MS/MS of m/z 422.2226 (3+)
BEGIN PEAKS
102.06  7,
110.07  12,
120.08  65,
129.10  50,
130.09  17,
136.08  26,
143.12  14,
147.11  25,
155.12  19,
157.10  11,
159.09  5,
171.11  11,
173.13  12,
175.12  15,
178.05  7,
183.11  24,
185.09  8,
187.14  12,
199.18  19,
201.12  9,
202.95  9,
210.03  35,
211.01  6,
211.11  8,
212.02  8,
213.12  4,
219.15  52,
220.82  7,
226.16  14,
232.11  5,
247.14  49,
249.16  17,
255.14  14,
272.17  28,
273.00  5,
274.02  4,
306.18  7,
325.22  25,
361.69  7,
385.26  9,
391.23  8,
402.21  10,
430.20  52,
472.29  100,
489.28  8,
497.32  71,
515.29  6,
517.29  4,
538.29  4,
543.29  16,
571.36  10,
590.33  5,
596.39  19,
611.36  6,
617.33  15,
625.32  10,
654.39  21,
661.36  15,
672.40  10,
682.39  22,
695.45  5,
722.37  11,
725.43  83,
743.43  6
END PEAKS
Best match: GRSELPSYVEK
ID confidence: highly likely
Alternatives: none close
Mods: none; Formula: C55H89N15O19; Monoisotopic mass: 1263.6459 Da; Mass error: +0.0 ppm; Explained intensity: 20%; Backbone bonds with an ion: 5 of 10; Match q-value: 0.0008; Measured neutral mass: 1263.646 Da; Order not fixed by the main ion series: G1-E4, Y8-E10
Labelled peaks: 102.06 -> imm(E); 129.10 -> y1-H2O; 130.09 -> y1-NH3; 136.08 -> imm(Y); 147.11 -> y1; 361.69 -> y6^2+; 402.21 -> a4; 430.20 -> b4; 515.29 -> a5; 538.29 -> y4; 543.29 -> b5; 625.32 -> y5; 722.37 -> y6

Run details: Proteolytic enzyme: trypsin. The mass spectrometer used for acquisition was Orbitrap Fusion. Multiply charged fragments may be listed at their singly charged m/z, since the data were charge-deconvoluted.